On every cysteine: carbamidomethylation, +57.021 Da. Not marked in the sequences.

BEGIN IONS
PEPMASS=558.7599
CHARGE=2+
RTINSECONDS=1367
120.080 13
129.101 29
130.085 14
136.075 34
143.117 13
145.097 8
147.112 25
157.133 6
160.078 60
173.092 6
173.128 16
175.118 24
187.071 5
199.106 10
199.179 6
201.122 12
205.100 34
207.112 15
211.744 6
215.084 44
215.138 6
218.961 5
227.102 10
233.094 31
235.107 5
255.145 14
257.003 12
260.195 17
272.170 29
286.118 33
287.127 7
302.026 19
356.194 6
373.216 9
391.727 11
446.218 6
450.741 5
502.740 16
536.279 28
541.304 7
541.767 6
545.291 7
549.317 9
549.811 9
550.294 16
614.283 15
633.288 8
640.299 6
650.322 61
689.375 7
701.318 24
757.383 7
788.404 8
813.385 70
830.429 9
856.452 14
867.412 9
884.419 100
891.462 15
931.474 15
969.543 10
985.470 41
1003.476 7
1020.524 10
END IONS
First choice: MTAYNYTPR
Match probability: 99%
Alternatives: none
PTMs: none
Elemental formula: C49H73N13O15S
Calculated monoisotopic mass: 1115.5070 Da
Mass error: -1.6 ppm
Matched intensity: 53%
Measured neutral mass: 1115.505 Da
Order not shown by the fragments: none
Peak identities:
y_1 175.118
y_2 272.170
y_3 373.216
y_4 536.279
y_5 650.322
y_6 813.385
y_7 884.419
y_8 985.470
b_2 233.094
y_2-NH3 255.145
y_3-NH3 356.194
b_2-H2O 215.084
b_3-H2O 286.118
a_2 205.100
int. TA-CO 145.097
int. TA 173.092
int. TP 199.106
int. AY-CO 207.112
int. AY 235.107
imm. Y 136.075

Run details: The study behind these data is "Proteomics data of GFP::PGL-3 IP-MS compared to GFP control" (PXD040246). The sample analysed here came from Caenorhabditis elegans. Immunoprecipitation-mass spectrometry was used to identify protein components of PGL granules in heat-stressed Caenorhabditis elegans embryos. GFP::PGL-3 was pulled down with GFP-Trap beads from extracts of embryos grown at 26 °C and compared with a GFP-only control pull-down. Sample details: material: embryos; treatment: heat stress (26 °C); extract: GFP-Trap immunoprecipitation. Protease used: trypsin. The peptide ions were fragmented by HCD; the mass spectrometer was Orbitrap Exploris 480.